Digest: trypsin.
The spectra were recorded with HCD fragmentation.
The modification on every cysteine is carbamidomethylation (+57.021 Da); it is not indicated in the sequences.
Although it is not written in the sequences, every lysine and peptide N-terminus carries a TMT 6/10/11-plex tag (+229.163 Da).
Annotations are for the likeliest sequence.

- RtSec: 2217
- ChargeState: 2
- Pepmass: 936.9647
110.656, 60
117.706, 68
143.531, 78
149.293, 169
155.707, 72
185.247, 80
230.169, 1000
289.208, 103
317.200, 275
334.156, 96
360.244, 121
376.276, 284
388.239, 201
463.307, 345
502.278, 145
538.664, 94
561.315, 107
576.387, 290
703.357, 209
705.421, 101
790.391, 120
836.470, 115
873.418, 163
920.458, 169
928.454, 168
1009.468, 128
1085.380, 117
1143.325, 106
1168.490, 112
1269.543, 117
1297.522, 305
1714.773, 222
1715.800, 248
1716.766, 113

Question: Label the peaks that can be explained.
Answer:
- 376.276: y1+ +K
- 463.307: y2+ +S
- 576.387: y3+ +L
- 705.421: y4+ +E
- 836.470: y5+ +M
- 317.200: b1+ +S
- 388.239: b2+ +A
- 502.278: b3+ +N
- 703.357: b5+ +SN
- 790.391: b6+ +S
- 1168.490: b9+ +SCM
- 1297.522: b10+ +E
- 289.208: a1+
- 360.244: a2+
- 1269.543: a10+
- 928.454: precursor-NH3++
- 230.169: cleaved tag

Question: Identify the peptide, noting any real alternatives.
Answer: SANSNSSCMELSK (confidence 0.99)